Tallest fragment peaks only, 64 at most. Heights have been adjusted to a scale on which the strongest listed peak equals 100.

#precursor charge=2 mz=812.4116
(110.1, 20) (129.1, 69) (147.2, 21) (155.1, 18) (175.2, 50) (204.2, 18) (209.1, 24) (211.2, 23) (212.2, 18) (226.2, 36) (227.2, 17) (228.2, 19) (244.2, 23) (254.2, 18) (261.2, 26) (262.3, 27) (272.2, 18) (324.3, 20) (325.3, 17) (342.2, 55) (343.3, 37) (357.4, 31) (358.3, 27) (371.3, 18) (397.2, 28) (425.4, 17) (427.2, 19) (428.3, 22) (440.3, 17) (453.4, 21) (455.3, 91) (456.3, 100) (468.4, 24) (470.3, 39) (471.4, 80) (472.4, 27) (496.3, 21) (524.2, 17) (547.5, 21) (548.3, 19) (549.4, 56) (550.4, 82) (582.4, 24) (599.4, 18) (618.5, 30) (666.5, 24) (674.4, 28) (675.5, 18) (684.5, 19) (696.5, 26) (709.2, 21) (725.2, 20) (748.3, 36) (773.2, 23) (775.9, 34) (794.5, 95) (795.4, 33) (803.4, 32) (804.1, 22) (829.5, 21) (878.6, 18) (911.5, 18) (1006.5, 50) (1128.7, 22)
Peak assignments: y(1) +K (147.2); y(7) (794.5); y(8)^2 +D (455.3); y(9) +P (1006.5); y(13)^2 (748.3); b(2) +KV (228.2); b(3) +N (342.2); b(5) +FE (618.5); y(1)-H2O (129.1); b(2)-NH3 (211.2); b(3)-H2O (324.3); p-H2O^2 (803.4); y(7) iso1 (795.4)
Interpretation: KVNFEPDSAFRGEK
Probability correct: 99%
Molecular formula: C72H110N20O23 | Error: +2.1 ppm | Bonds covered: 7 of 13 | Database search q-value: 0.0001 | Measured neutral mass: 1622.809 Da | Order taken from the database: F4-E5, S8-E13

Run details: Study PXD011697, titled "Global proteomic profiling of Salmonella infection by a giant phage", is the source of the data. organism=Salmonella phage SPN3US. The sample: material: cells; medium: M9CA medium with glucose. Peptides were generated by digestion with trypsin. What were the spectra measured on? Orbitrap Fusion Lumos. Fragment m/z values are accurate only to about 0.5.